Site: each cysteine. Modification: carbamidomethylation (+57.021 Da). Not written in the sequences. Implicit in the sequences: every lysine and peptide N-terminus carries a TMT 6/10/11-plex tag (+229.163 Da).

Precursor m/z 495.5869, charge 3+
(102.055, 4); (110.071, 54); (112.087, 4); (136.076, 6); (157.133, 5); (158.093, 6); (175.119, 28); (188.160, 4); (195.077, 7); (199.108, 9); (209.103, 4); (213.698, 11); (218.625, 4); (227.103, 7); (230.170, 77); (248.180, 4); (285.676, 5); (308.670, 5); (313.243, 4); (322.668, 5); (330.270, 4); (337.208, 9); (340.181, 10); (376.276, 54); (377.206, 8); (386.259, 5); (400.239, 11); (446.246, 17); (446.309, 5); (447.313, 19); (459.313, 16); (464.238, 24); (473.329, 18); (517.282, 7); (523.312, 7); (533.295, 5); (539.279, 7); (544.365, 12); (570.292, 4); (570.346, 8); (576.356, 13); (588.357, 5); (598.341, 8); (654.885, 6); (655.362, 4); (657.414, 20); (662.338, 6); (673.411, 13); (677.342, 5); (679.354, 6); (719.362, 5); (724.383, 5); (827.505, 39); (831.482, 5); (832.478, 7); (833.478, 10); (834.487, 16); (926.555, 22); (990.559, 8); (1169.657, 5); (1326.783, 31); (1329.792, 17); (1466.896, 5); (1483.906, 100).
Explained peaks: 376.276 [y1 +K], 523.312 [y2 +M[Oxidation]], 377.206 [b1 +M[Oxidation]], 464.238 [b2 +S], 662.338 [b4 +PT], 719.362 [b5 +G], 459.313 [y2-CH4SO], 588.357 [y3-CH4SO], 400.239 [b2-CH4SO], 598.341 [b4-CH4SO], 655.362 [b5-CH4SO], 533.295 [a3], 102.055 [E immonium], 230.170 [intact tag]
Putative peptide: M[Oxidation]SPTGNEM[Oxidation]K (fairly high)
Modified residues: oxidation on M1 and oxidation on M8; Precursor error: -1.9 ppm; Share of listed intensity explained: 27%; Bond coverage: 6 of 8; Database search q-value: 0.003; Protein match: Sciellin (SCEL, O95171); Taxon: Homo sapiens; Order not shown by the fragments: P3-T4, N6-E7

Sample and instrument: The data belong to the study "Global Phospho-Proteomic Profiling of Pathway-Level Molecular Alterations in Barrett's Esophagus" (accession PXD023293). The sample was taken from Homo sapiens. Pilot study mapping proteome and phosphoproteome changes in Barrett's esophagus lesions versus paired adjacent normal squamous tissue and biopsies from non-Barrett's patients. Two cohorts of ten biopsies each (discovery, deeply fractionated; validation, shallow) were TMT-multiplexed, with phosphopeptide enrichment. Enzyme used for proteolysis: trypsin. The experiment used Q Exactive HF-X as its mass spectrometer. The software merged each recognised isotope cluster into one peak at charge 1.